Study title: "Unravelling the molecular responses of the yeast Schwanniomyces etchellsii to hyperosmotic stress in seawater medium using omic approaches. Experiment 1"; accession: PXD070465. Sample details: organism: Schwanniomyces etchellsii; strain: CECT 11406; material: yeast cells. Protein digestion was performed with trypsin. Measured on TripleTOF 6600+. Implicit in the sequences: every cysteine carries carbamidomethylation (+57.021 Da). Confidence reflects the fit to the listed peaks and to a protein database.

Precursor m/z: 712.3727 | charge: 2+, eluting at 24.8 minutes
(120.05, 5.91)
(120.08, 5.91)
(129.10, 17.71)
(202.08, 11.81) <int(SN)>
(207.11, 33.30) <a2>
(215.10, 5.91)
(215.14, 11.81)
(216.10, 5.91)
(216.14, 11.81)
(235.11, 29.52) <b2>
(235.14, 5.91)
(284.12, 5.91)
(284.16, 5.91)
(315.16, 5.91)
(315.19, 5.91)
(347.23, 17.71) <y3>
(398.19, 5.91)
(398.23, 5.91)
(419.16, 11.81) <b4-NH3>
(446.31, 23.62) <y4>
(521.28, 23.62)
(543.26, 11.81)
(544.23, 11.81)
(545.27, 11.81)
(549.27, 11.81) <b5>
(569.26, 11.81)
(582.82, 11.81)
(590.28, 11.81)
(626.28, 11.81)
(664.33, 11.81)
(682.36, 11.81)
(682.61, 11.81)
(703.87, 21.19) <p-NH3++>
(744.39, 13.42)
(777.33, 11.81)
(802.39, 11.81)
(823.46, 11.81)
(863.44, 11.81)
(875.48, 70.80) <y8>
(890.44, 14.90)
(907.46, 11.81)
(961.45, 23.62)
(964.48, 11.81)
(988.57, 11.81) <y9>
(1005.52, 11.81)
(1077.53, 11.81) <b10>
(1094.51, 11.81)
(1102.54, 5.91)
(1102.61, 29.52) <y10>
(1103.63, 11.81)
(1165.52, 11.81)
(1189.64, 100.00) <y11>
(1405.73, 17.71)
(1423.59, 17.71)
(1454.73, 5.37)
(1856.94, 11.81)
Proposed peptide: AYSNIDSNIVSKL
Estimated confidence: 0.99
Other candidates: -
Chemical formula: C62H102N16O22
Calculated mass: 1422.7355 Da
Mass error: -3.2 ppm
Share of listed intensity explained: 45%
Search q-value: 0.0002